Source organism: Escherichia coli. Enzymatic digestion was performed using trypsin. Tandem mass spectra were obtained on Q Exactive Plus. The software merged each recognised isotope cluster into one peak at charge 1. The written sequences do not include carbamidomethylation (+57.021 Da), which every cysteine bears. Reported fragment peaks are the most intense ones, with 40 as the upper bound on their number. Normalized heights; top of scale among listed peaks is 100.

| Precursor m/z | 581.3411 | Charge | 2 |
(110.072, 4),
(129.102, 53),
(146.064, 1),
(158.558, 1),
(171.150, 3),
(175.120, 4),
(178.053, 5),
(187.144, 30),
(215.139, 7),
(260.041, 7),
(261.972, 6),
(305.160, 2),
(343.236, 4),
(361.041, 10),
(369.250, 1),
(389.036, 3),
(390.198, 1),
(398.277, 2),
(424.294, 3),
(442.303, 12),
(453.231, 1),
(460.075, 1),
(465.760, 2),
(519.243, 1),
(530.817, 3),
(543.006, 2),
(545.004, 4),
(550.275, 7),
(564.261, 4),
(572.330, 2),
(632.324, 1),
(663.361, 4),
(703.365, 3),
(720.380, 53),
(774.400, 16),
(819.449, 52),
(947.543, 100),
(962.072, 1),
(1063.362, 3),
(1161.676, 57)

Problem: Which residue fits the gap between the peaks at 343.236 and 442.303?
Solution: The gap comes to 99.067. The residue that fits is valine (V), residue mass 99.068.

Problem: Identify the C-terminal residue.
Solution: Arginine, i.e. R.

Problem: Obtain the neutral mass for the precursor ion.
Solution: Taking the proton mass 1.00728 off the m/z and then multiplying by 2 gives 1160.668 Da.

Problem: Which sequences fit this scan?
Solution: TIKVGINGFGR
Match confidence: 99%

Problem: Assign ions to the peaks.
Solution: y1 at 175.120, a2 at 187.144, b2 at 215.139, b3 at 343.236, internal IKVG at 398.277, b4-H2O at 424.294, b4 at 442.303, y9-NH3++ at 465.760, y10++ at 530.817, y5 at 550.275, p-H2O++ at 572.330, y6 at 663.361, y7 at 720.380, y8 at 819.449, y9 at 947.543, p at 1161.676